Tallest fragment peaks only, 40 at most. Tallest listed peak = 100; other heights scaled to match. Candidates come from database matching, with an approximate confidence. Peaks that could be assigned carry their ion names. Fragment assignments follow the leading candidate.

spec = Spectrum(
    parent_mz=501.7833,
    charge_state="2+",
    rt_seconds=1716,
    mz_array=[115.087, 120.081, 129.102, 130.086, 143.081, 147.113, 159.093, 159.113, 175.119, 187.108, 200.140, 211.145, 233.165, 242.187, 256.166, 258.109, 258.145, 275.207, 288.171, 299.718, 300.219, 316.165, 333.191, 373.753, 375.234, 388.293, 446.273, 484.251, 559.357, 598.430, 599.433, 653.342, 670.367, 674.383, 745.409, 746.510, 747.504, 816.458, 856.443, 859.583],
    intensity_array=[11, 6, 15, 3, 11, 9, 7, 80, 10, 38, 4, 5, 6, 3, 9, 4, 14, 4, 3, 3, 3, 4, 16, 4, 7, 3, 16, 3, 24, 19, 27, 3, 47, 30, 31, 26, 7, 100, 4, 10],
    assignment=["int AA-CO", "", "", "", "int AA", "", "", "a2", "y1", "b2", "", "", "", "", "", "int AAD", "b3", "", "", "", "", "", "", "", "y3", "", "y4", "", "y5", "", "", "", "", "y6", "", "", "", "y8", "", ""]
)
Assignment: SVAADLASLR
Estimated confidence: 99%
Other candidates: none close
Formula: C42H75N13O15
Explained intensity: 55%
Bonds covered: 7 of 9
Protein match: Cobyric acid synthase (cobQ, B2UM57)
Position in protein: 669-678
Neutral mass: 1001.552 Da
Stretches of unproven order: S1-V2, S8-L9

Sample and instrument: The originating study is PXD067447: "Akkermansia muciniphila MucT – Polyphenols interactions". This one is from Akkermansia muciniphila ATCC BAA-835. Conditions of this sample: strain: MucT (ATCC BAA-835); material: cells; medium: basal medium; treatment: vehicle control; time: 21 h. The digesting enzyme was trypsin. Fragmentation by HCD; spectra measured on Orbitrap Exploris 480.